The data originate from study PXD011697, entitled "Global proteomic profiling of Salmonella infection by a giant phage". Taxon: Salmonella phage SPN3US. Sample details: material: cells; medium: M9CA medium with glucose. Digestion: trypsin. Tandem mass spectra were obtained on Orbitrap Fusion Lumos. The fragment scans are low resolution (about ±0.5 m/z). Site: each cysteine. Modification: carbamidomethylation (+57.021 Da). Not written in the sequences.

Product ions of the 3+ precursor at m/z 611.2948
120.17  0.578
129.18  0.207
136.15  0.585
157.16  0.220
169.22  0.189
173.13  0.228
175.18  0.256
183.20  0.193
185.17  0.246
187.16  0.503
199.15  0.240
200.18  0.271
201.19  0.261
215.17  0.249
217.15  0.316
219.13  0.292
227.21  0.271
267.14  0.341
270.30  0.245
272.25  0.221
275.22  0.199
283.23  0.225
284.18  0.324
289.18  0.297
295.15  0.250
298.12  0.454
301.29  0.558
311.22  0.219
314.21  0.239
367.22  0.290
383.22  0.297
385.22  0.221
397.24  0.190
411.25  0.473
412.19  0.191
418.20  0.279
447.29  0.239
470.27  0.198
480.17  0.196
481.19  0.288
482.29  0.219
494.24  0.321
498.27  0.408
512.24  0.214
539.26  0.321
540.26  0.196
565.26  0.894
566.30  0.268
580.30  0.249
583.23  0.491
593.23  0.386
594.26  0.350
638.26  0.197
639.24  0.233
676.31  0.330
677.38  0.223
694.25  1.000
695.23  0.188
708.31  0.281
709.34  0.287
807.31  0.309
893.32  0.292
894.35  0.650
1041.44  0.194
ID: YMAQISPFSLEFENR - very high, 99%
Mods: none
Calculated mass: 1830.8611 Da
Share of listed intensity explained: 33%
Bond coverage: 8 of 14
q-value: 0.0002
Protein: Uncharacterized protein (SPN3US_0135, G5DEM8)
Observed mass: 1830.863 Da
Annotated peaks: 120.17 immonium F | 136.15 immonium Y | 175.18 y1 | 267.14 a2 | 283.23 y4++ | 289.18 y2 | 418.20 y3 | 494.24 b4 | 512.24 y8-H2O++ | 565.26 y4 | 566.30 y4 isotope | 694.25 y5 or b6 | 708.31 b12++ | 807.31 y6 | 894.35 y7 | 1041.44 y8